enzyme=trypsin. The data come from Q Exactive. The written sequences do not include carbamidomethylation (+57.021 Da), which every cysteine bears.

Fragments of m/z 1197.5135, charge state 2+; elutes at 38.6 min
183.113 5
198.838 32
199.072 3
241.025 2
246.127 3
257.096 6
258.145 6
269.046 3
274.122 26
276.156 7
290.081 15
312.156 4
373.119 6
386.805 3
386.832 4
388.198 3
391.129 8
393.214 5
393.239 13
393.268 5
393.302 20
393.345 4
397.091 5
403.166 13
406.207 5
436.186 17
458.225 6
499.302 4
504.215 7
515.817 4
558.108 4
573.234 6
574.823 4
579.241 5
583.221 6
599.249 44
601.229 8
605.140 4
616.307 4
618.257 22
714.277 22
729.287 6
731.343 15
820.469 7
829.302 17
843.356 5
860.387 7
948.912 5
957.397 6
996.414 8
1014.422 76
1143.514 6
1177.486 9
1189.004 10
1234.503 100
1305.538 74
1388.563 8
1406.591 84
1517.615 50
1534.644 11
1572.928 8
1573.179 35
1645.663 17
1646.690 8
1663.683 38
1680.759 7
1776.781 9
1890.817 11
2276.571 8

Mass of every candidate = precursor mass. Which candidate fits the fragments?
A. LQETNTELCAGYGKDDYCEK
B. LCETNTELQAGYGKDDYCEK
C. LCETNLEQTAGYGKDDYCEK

Choose C, LCETNLEQTAGYGKDDYCEK. b and y ions that find a matching peak: 11 for A, 17 for B and 22 for C.

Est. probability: 99%
Ion assignments:
a2 246.127
y2-H2O 258.145
b2 274.122
y2 276.156
int. CE 290.081
int. CET-H2O 373.119
int. CET 391.129
b3 403.166
int. GYGK 406.207
y3 436.186
int. ETNL 458.225
b4 504.215
y4 599.249
b5-NH3 601.229
b5 618.257
y5 714.277
b6 731.343
y6 829.302
b7-NH3 843.356
b7 860.387
y7 957.397
y8-H2O 996.414
y8 1014.422
b10-NH3 1143.514
y9 1177.486
p-NH3++ 1189.004
y10 1234.503
y11 1305.538
y12-H2O 1388.563
y12 1406.591
y13-NH3 1517.615
y13 1534.644
y14-H2O 1645.663
y14 1663.683
b15 1680.759
y15 1776.781
y16 1890.817